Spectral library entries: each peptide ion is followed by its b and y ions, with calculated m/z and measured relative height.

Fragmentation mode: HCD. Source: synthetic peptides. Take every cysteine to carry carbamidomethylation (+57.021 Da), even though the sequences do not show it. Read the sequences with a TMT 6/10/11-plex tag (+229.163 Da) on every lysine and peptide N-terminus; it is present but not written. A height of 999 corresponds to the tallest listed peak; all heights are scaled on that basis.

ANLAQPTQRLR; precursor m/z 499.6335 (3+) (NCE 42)
175.119	360 [y1]
286.685	20 [y4(2+)]
288.203	90 [y2]
301.207	160 [b1]
385.735	160 [y6(2+)]
415.250	999 [b2]
444.304	20 [y3]
449.764	20 [y7(2+)]
485.283	70 [y8(2+)]
528.334	899 [b3]
541.825	30 [y9(2+)]
572.363	40 [y4]
598.847	60 [y10(2+)]
599.371	529 [b4]
605.349	60 [b9(2+)]
673.410	30 [y5]
727.430	130 [b5]
770.463	180 [y6]
898.522	30 [y7]
969.559	30 [y8]

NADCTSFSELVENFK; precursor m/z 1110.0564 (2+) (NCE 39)
344.213	569 [b1]
376.276	629 [y1]
415.250	280 [b2]
523.344	450 [y2]
530.277	999 [b3]
637.387	470 [y3]
690.308	220 [b4]
766.430	480 [y4]
791.356	200 [b5]
865.498	230 [y5]
878.388	270 [b6]
978.582	140 [y6]
1025.456	200 [b7]
1107.625	70 [y7]
1112.488	110 [b8]
1194.657	160 [y8]
1241.531	390 [b9]
1341.725	70 [y9]
1354.615	260 [b10]
1428.757	80 [y10]
1453.683	100 [b11]
1582.726	40 [b12]
1689.836	40 [y12]
1696.769	30 [b13]

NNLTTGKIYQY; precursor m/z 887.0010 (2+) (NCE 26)
310.140	20 [y2]
344.213	60 [b1]
458.256	100 [b2]
473.203	20 [y3]
571.340	150 [b3]
594.361	200 [b7(2+)]
650.903	440 [b8(2+)]
672.388	130 [b4]
732.435	519 [b9(2+)]
773.435	90 [b5]
796.464	999 [b10(2+)]
830.457	20 [b6]
943.545	40 [y5]
1000.567	130 [y6]
1101.614	160 [y7]
1187.715	40 [b7]
1202.662	220 [y8]
1300.799	50 [b8]
1315.746	90 [y9]
1429.789	100 [y10]
1463.862	40 [b9]

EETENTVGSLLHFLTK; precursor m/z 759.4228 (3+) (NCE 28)
359.213	40 [b1]
376.276	270 [y1]
437.771	939 [y5(2+)]
477.323	539 [y2]
488.255	70 [b2]
494.313	180 [y6(2+)]
590.407	849 [y3]
594.371	60 [y8(2+)]
622.882	90 [y9(2+)]
718.346	60 [b4]
737.476	999 [y4]
770.396	919 [b12(2+)]
843.930	619 [b13(2+)]
874.535	619 [y5]
895.006	50 [y14(2+)]
900.472	260 [b14(2+)]
933.436	90 [b6]
950.996	90 [b15(2+)]
959.528	50 [y15(2+)]
987.619	140 [y6]
1032.505	100 [b7]
1176.558	110 [b9]
1289.642	140 [b10]
1402.726	280 [b11]

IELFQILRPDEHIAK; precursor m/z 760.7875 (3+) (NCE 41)
343.254	549 [b1]
349.232	40 [y4(2+)]
376.276	799 [y1]
447.313	999 [y2]
472.297	769 [b2]
519.793	50 [y7(2+)]
560.397	450 [y3]
585.381	569 [b3]
597.843	40 [y8(2+)]
621.892	160 [b8(2+)]
654.385	50 [y9(2+)]
697.456	290 [y4]
710.927	40 [y10(2+)]
727.932	709 [b10(2+)]
732.449	440 [b4]
774.957	50 [y11(2+)]
792.453	170 [b11(2+)]
826.498	390 [y5]
848.491	120 [y12(2+)]
860.508	729 [b5]
860.983	280 [b12(2+)]
905.033	150 [y13(2+)]
917.525	130 [b13(2+)]
941.525	60 [y6]
953.043	70 [b14(2+)]
969.554	200 [y14(2+)]
973.592	280 [b6]
1038.578	410 [y7]
1086.676	160 [b7]
1307.763	30 [y9]
1454.857	60 [b10]

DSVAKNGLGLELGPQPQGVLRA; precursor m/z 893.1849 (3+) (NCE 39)
246.156	100 [y2]
345.197	719 [b1]
359.240	110 [y3]
370.724	50 [y7(2+)]
432.229	509 [b2]
458.309	50 [y4]
480.300	220 [b5(2+)]
515.330	220 [y5]
531.298	420 [b3]
537.321	310 [b6(2+)]
565.832	599 [b7(2+)]
602.335	330 [b4]
622.374	440 [b8(2+)]
643.389	80 [y6]
650.885	999 [b9(2+)]
707.427	539 [b10(2+)]
740.441	689 [y7]
771.948	949 [b11(2+)]
828.490	220 [b12(2+)]
857.001	280 [b13(2+)]
868.500	60 [y8]
905.527	30 [b14(2+)]
959.593	60 [b5]
965.553	280 [y9]
969.557	120 [b15(2+)]
1022.574	529 [y10]
1038.610	40 [y18(2+)]
1073.635	50 [b6]
1074.129	70 [y19(2+)]
1123.663	20 [y20(2+)]
1130.657	30 [b7]
1135.658	350 [y11]
1167.179	60 [y21(2+)]
1243.741	30 [b8]
1264.701	170 [y12]
1300.763	50 [b9]
1377.785	70 [y13]
1434.806	240 [y14]
1542.889	30 [b11]
1547.890	30 [y15]
1604.912	70 [y16]
1718.955	60 [y17]

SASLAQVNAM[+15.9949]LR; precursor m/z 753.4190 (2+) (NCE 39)
175.119	731 [y1]
288.203	317 [y2]
317.202	585 [b1]
388.239	402 [b2]
435.238	37 [y3]
475.271	670 [b3]
588.355	731 [b4]
659.393	731 [b5]
719.387	24 [y6]
787.451	999 [b6]
886.520	341 [b7]
918.483	37 [y8]
1000.562	219 [b8]
1071.600	134 [b9]
1118.599	37 [y10]